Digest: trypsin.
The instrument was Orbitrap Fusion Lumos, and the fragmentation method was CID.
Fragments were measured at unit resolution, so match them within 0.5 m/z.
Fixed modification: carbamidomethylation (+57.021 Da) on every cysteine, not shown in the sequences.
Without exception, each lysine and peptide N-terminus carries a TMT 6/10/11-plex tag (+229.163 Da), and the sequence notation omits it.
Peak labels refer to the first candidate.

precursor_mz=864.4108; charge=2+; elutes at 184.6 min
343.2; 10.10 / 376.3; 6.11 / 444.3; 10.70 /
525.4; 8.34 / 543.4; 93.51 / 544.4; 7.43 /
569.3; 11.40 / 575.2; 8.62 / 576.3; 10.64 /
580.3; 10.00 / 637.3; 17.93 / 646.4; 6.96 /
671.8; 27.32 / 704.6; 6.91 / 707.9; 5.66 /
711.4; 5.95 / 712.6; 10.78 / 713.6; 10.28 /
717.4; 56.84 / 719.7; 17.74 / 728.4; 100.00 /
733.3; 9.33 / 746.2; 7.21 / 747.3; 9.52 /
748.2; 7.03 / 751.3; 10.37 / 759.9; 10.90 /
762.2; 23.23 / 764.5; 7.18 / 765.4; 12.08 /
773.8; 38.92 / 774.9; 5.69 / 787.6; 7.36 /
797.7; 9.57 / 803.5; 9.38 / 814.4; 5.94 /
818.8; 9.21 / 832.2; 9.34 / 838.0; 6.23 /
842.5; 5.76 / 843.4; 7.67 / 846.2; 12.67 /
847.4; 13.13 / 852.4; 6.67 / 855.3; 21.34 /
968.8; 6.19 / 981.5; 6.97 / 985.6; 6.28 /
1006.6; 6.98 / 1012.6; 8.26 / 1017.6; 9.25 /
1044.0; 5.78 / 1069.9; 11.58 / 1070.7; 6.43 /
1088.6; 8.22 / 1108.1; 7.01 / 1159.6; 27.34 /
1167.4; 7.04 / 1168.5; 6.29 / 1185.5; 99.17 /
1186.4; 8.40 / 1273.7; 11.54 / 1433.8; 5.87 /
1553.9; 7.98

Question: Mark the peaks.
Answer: 569.3 (y4), 711.4 (y6), 1185.5 (y10), 343.2 (b1), 444.3 (b2), 543.4 (b3), 1017.6 (b7), 1088.6 (b8), 1159.6 (b9), 1273.7 (b10), 1433.8 (b11), 1167.4 (y10-18), 525.4 (b3-18), 852.4 (b6-18), 1070.7 (b8-18), 842.5 (a6), 855.3 (precursor-18(2+)), 544.4 (b3 isotope), 1186.4 (y10 isotope)

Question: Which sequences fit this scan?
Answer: LTVPDDM[Oxidation]AANCIY
Confidence: probable, 90%
Runners-up: LTVP[Oxidation]DDMAANCIY (outside chance, 10%)
The fragments leave the site open.

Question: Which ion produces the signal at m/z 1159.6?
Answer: The signal at m/z 1159.6 is annotated b9: the first 9 residues (LTVPDDMAA), charge 1+.

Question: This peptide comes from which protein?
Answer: N(G),N(G)-dimethylarginine dimethylaminohydrolase 1 (Ddah1, O08557), residues 212 to 224.

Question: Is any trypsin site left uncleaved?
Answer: None.